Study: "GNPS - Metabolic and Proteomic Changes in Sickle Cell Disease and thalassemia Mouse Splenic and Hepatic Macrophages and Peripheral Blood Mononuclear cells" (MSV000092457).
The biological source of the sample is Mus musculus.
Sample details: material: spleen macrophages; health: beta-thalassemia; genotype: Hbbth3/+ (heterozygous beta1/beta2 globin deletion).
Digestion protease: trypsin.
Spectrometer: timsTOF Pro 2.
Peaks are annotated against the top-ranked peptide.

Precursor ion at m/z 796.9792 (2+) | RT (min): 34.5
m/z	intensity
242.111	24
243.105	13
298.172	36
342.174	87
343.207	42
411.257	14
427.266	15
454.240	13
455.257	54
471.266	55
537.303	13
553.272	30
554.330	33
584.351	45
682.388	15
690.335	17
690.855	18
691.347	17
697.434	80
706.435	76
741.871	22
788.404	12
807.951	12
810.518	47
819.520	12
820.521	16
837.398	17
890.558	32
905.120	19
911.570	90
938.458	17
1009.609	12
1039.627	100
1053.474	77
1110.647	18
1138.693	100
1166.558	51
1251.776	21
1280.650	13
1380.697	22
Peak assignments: 343.207 = y3 +PAR, 471.266 = y4 +Q, 584.351 = y5 +L, 697.434 = y6 +I, 810.518 = y7 +L, 911.570 = y8 +T, 1039.627 = y9 +Q, 1138.693 = y10 +V, 1251.776 = y11 +L, 342.174 = b3 +VNQ, 455.257 = b4 +L, 554.330 = b5 +V, 682.388 = b6 +Q, 1009.609 = b9 +TLI, 454.240 = y4-NH3, 537.303 = b5-NH3, 427.266 = a4
First choice: VNQLVQTLILQPAR
Posterior probability: 0.99
PTMs: none | Calculated mass: 1591.9410 Da | Precursor error: +1.8 ppm | Neutral mass: 1591.944 Da | Order taken from the database: V1-Q3, P12-R14
Probable co-eluting peptide: TTGIVMDSGDGVTHTVPIYEGYALPHAILR (4+, m/z 796.65): 706.435 = y6, 819.520 = y7, 890.558 = y8, 1110.647 = y10